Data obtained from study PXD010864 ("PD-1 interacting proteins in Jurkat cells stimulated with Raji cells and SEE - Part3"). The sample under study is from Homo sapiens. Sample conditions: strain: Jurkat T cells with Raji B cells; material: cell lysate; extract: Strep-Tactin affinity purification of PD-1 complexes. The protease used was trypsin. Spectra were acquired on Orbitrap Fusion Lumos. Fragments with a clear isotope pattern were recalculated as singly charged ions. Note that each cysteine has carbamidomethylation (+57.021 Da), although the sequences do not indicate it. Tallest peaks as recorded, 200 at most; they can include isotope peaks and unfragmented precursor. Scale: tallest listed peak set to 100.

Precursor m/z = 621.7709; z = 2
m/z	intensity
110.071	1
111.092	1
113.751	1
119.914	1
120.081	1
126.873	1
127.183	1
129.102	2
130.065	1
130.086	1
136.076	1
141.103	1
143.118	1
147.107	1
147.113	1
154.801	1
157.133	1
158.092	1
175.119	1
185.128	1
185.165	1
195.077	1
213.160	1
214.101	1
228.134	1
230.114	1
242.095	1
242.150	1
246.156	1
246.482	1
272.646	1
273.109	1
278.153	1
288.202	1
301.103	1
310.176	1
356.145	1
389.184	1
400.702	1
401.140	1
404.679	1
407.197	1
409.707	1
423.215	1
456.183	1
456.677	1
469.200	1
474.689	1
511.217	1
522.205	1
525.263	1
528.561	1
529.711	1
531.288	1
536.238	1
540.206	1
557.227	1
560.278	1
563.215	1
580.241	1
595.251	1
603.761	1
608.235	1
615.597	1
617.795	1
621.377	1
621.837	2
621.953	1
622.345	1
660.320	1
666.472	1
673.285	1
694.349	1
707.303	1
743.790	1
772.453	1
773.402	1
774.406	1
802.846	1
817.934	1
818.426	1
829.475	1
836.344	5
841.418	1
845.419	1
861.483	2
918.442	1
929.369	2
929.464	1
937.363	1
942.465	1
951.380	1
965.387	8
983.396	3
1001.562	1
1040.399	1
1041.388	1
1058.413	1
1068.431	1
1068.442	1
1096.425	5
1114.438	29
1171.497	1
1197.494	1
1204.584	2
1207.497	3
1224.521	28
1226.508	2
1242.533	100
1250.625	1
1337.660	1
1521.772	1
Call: ALEQQVEEMK and a calcium ion in place of two protons (+37.947 Da), position not fixed by the fragments - 40%
What each peak is:
129.102: y1-H2O
130.086: y1-NH3
147.113: y1
157.133: a2
185.128: b2
278.153: y2
389.184: y3-H2O
407.197: y3
529.711: y8^2
536.238: y4
580.241: a5
608.235: b5
707.303: b6
836.344: b7
965.387: b8
1040.399: y8-H2O
1041.388: y8-NH3
1058.413: y8
1068.431: a9
1096.425: b9
1171.497: y9
1242.533: precursor